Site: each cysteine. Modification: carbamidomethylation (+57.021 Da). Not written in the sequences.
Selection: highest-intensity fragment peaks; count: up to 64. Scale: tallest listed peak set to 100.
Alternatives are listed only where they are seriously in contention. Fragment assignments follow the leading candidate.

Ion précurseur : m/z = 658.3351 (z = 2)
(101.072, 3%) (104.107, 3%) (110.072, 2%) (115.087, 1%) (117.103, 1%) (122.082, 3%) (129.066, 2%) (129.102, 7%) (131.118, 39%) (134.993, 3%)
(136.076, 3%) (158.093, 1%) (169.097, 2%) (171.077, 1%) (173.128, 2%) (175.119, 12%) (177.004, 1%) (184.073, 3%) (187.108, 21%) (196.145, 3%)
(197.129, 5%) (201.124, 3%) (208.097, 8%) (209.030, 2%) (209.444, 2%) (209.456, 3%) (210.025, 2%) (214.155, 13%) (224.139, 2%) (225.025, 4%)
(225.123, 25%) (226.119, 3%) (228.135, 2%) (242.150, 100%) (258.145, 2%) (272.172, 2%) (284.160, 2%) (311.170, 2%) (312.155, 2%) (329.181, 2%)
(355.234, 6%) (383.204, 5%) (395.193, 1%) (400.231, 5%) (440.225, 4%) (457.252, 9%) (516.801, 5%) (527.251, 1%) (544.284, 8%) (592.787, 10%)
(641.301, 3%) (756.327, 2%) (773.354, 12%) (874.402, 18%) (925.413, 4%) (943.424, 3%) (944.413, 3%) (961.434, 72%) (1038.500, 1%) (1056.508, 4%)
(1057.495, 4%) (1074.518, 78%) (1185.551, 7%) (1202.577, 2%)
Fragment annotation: y1 +R at 175.119; y3 +PQ at 400.231; y4 +G at 457.252; y5 +S at 544.284; y7 +DN at 773.354; y8 +T at 874.402; y9 +S at 961.434; y10 +I at 1074.518; y11 +Q at 1202.577; b2 +IQ at 242.150; b3 +I at 355.234; y1-NH3 at 158.093; y3-NH3 at 383.204; y4-NH3 at 440.225; y6-NH3 at 641.301; y7-NH3 at 756.327; y9-H2O at 943.424; y9-NH3 at 944.413; y10-H2O at 1056.508; y10-NH3 at 1057.495; y11-NH3 at 1185.551; y11-H2O²⁺ at 592.787; b2-H2O at 224.139; b2-NH3 at 225.123; a2 at 214.155; int IS-CO at 173.128; int IS at 201.124; int PQ at 226.119; int QIS-H2O at 311.170; int QIS at 329.181; Imm-Q at 101.072
Peptide matches:
#1 IQISTDNSGPQR (confidence 0.99)
Precursor error: +2.2 ppm
Matched intensity: 75%
Bond coverage: 9 of 11
Order not fixed by the main ion series: D6-N7, P10-Q11

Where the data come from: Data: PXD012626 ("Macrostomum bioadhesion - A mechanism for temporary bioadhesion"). Organism: Macrostomum lignano. Digestion of the proteins employed trypsin. Instrument used: Q Exactive. Fragmentation used: HCD.